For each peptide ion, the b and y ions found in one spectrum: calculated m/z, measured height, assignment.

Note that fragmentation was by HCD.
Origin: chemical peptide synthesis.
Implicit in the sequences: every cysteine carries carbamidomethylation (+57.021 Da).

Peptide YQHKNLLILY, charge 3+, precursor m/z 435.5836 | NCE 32
182.081 | 999 y1
292.129 | 149 b2
295.165 | 82 y2
392.709 | 236 b6(2+)
429.188 | 150 b3
449.251 | 431 b7(2+)
505.793 | 95 b8(2+)
671.326 | 104 b5
784.410 | 246 b6
897.494 | 256 b7
1010.578 | 71 b8

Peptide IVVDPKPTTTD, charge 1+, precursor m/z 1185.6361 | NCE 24
534.241 | 46 y5
652.403 | 98 b6
759.388 | 999 y7
850.503 | 17 b8
874.415 | 18 y8
951.551 | 22 b9
973.484 | 24 y9
1052.599 | 52 b10

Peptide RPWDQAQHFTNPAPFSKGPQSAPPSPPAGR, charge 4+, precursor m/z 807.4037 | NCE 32
175.119 | 27 y1
232.140 | 15 y2
249.145 | 41 y5(2+)
254.161 | 27 b2
303.178 | 9 y3
341.188 | 61 y7(2+)
377.685 | 20 b6(2+)
389.714 | 454 y8(2+)
400.230 | 34 y4
423.204 | 23 b10(3+)
440.240 | 13 b3
441.714 | 23 b7(2+)
497.283 | 207 y5
510.244 | 458 b8(2+)
555.267 | 141 b4
581.304 | 37 y12(2+)
583.778 | 244 b9(2+)
609.815 | 8 y13(2+)
634.302 | 174 b10(2+)
673.862 | 44 y14(2+)
681.368 | 261 y7
683.326 | 163 b5
689.338 | 10 b18(3+)
691.323 | 437 b11(2+)
717.378 | 36 y15(2+)
739.850 | 121 b12(2+)
754.363 | 62 b6
764.375 | 12 b20(3+)
775.368 | 228 b13(2+)
778.421 | 999 y8
782.398 | 21 y23(3+)
790.913 | 15 y16(2+)
793.386 | 17 b21(3+)
817.065 | 18 b22(3+)
839.439 | 344 y17(2+)
849.458 | 126 y9
874.958 | 57 y18(2+)
882.422 | 358 b7
897.429 | 36 b15(2+)
923.484 | 231 y19(2+)
936.490 | 117 y10
940.945 | 33 b16(2+)
980.505 | 73 y20(2+)
1004.992 | 21 b17(2+)
1019.481 | 100 b8
1031.029 | 89 y21(2+)
1033.503 | 21 b18(2+)
1064.548 | 20 y11
1104.563 | 38 y22(2+)
1161.601 | 83 y12
1166.549 | 33 b9
1218.623 | 161 y13
1225.093 | 30 b22(2+)
1267.597 | 22 b10
1346.718 | 21 y14
1381.640 | 51 b11
1433.750 | 19 y15
1549.729 | 28 b13
1677.871 | 25 y17

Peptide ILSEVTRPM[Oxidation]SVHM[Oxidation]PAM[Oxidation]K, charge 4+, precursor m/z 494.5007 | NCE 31
147.113 | 290 y1
227.175 | 472 b2
294.148 | 92 y2
373.670 | 142 y6(2+)
462.238 | 563 y4
511.584 | 153 y13(3+)
554.598 | 115 y14(3+)
583.609 | 999 y15(3+)
588.764 | 35 y10(2+)
609.273 | 160 y5
621.304 | 248 y16(3+)
666.815 | 43 y11(2+)
717.339 | 365 y12(2+)
746.332 | 144 y6
766.873 | 568 y13(2+)
831.394 | 256 y14(2+)
874.910 | 300 y15(2+)

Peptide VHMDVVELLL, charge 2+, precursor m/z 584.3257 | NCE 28
132.102 | 87 y1
237.135 | 23 b2
245.186 | 214 y2
341.173 | 32 b6(2+)
358.270 | 12 y3
368.175 | 17 b3
405.694 | 142 b7(2+)
462.236 | 83 b8(2+)
483.202 | 41 b4
487.313 | 6 y4
518.778 | 6 b9(2+)
582.270 | 139 b5
681.339 | 163 b6
810.381 | 999 b7
923.466 | 918 b8
1036.550 | 109 b9

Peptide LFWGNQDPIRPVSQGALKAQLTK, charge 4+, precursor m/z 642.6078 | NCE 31
147.113 | 136 y1
230.150 | 29 y6(3+)
248.160 | 96 y2
261.160 | 335 b2
361.245 | 50 y3
401.263 | 23 y7(2+)
447.239 | 31 b3
465.293 | 25 y9(2+)
489.303 | 51 y4
504.261 | 49 b4
560.340 | 139 y5
569.681 | 313 y16(3+)
572.838 | 37 y11(2+)
608.023 | 53 y17(3+)
650.709 | 94 y18(3+)
670.898 | 57 y13(2+)
688.435 | 102 y6
688.724 | 160 y19(3+)
707.731 | 751 y20(3+)
712.378 | 22 b12(2+)
736.396 | 28 b20(3+)
746.362 | 23 b6
748.949 | 89 y14(2+)
769.757 | 675 y21(3+)
801.519 | 84 y7
805.491 | 35 y15(2+)
818.780 | 50 y22(3+)
854.017 | 999 y16(2+)
872.556 | 39 y8
911.531 | 375 y17(2+)
929.578 | 117 y9
975.560 | 112 y18(2+)
1032.582 | 94 y19(2+)
1061.092 | 262 y20(2+)
1144.668 | 50 y11

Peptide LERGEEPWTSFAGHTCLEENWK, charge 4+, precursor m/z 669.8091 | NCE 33
147.113 | 429 y1
200.121 | 47 b3(2+)
243.134 | 115 b2
333.192 | 202 y2
357.674 | 99 b6(2+)
406.201 | 292 b7(2+)
447.235 | 130 y3
456.257 | 80 b4
499.241 | 120 b8(2+)
549.764 | 69 b9(2+)
576.278 | 148 y4
585.299 | 261 b5
608.774 | 91 y9(2+)
637.285 | 105 y10(2+)
672.804 | 235 y11(2+)
714.342 | 999 b6
746.338 | 270 y12(2+)
789.854 | 424 y13(2+)
811.394 | 308 b7
840.378 | 409 y14(2+)
844.041 | 124 b21(3+)
978.435 | 147 y7
997.474 | 197 b8
1079.483 | 256 y8

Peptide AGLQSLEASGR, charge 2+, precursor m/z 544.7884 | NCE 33
129.066 | 23 b2
175.119 | 30 y1
232.140 | 47 y2
242.150 | 291 b3
316.672 | 9 y6(2+)
319.172 | 128 y3
370.208 | 56 b4
390.210 | 289 y4
457.241 | 27 b5
480.759 | 11 y9(2+)
519.252 | 414 y5
570.325 | 7 b6
632.336 | 327 y6
699.367 | 5 b7
719.368 | 999 y7
847.427 | 342 y8
960.511 | 16 y9
1017.532 | 19 y10

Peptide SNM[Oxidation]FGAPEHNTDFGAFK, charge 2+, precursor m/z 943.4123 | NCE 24
147.113 | 69 y1
202.082 | 72 b2
294.181 | 180 y2
349.118 | 190 b3
422.240 | 70 y4
496.186 | 46 b4
553.208 | 53 b5
569.308 | 356 y5
624.245 | 162 b6
684.335 | 60 y6
695.823 | 69 y13(2+)
769.357 | 141 y14(2+)
785.383 | 39 y7
796.825 | 60 b15(2+)
842.875 | 178 y15(2+)
899.426 | 108 y8
1036.485 | 148 y9
1262.580 | 999 y11
1317.516 | 160 b12
1333.617 | 99 y12
1390.639 | 165 y13
1537.707 | 90 y14
1592.643 | 64 b15

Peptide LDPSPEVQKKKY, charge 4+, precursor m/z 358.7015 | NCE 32
182.081 | 573 y1
229.118 | 746 b2
310.176 | 913 y2
326.171 | 603 b3
340.534 | 229 y8(3+)
347.716 | 135 y5(2+)
397.250 | 355 y6(2+)
401.896 | 107 y10(3+)
413.203 | 235 b4
438.271 | 525 y3
461.771 | 327 y7(2+)
510.298 | 999 y8(2+)
553.814 | 431 y9(2+)
566.366 | 537 y4
694.425 | 351 y5
793.493 | 335 y6
922.536 | 255 y7